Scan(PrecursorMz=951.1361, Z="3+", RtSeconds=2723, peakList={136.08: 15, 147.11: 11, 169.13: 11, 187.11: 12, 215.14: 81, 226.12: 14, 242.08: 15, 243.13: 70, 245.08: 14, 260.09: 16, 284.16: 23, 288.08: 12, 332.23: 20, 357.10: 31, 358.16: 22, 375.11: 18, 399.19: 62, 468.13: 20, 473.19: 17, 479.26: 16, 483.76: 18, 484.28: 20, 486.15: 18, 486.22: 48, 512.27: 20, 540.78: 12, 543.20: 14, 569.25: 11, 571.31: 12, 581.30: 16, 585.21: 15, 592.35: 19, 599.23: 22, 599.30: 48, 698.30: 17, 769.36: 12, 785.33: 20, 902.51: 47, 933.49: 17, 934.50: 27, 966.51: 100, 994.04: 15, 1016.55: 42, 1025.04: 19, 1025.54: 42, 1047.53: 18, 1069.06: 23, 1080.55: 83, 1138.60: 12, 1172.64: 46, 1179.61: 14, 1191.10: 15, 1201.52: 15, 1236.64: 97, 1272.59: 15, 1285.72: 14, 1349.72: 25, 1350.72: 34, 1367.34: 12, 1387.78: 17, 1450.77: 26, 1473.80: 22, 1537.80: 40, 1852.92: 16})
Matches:
  IEDDGSVSPVSDISTLGVNPNYLM(ox)K(cam)K, probability 85%
Theoretical neutral mass: 2850.3957 Da; Backbone bonds with an ion: 16 of 25; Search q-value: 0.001; Residues whose order the peaks leave open: I1-E2, G5-S8, P9-D12, P20-Y22
Peak assignments:
imm. Y	136.08
y1	147.11
internal SV	187.11
a2	215.14
internal DGS-H2O	242.08
b2	243.13
internal ED	245.08
internal DGS	260.09
internal VSP	284.16
internal DDG	288.08
y2	332.23
b3	358.16
internal DDGS	375.11
internal PVSD	399.19
b4	473.19
y3	479.26
y7^2	483.76
internal PVSDI	512.27
y8^2	540.78
y4	592.35
b6-H2O	599.23
internal PVSDIS	599.30
b7-H2O	698.30
b8-H2O	785.33
y7-CH4SO	902.51
y7	966.51
y8-CH4SO	1016.55
y18^2	1025.04
y18^2 isotope	1025.54
y8	1080.55
y10-CH4SO	1172.64
y9	1179.61
b12	1201.52
y10	1236.64
y11-CH4SO	1285.72
y11	1349.72
y11 isotope	1350.72
y12	1450.77
y13-CH4SO	1473.80
y13	1537.80

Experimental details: Taxon: Prevotella intermedia ATCC 25611 = DSM 20706. Recorded for this sample: strain: ATCC 25611. Digestion was done with trypsin. The instrument used was Orbitrap Fusion Lumos.